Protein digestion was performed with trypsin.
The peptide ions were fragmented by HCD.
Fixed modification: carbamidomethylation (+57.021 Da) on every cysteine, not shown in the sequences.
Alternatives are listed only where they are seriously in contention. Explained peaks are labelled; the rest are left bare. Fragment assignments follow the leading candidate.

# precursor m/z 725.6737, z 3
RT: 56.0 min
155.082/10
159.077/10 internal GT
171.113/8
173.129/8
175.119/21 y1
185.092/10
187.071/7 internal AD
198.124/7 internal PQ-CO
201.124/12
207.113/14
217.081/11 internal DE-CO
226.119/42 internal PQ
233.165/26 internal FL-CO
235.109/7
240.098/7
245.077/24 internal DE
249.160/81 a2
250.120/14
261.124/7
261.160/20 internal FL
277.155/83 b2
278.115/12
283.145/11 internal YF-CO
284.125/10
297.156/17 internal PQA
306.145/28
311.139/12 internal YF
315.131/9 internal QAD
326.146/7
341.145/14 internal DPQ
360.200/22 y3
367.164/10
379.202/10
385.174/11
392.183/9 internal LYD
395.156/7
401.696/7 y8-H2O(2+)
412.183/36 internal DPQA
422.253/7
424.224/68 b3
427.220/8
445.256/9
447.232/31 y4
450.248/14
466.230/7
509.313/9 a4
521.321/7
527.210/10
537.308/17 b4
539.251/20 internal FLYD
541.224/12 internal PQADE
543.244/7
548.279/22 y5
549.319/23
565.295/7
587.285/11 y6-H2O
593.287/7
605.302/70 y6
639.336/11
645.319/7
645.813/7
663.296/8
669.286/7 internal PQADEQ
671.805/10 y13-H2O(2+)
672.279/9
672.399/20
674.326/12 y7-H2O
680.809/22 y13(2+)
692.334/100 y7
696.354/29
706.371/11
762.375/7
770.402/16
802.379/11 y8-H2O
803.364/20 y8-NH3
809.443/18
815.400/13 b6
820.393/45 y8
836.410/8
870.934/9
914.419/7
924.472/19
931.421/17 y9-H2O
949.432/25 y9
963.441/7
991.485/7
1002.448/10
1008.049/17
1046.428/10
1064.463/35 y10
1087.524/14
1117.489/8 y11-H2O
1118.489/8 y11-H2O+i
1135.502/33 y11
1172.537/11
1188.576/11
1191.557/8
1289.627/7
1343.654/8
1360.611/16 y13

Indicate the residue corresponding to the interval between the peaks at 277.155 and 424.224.
The difference is 147.069, which corresponds to phenylalanine (F), residue mass 147.068.

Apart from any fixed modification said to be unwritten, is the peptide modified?
No.

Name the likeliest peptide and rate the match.
- LYFLYDPQADEQSGTSGQR (confident)

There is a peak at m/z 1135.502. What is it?
The peak at m/z 1135.502 is assigned to y11, which represents the last 11 residues (ADEQSGTSGQR), charge 1+.

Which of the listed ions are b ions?
b2, b3, b4 and b6.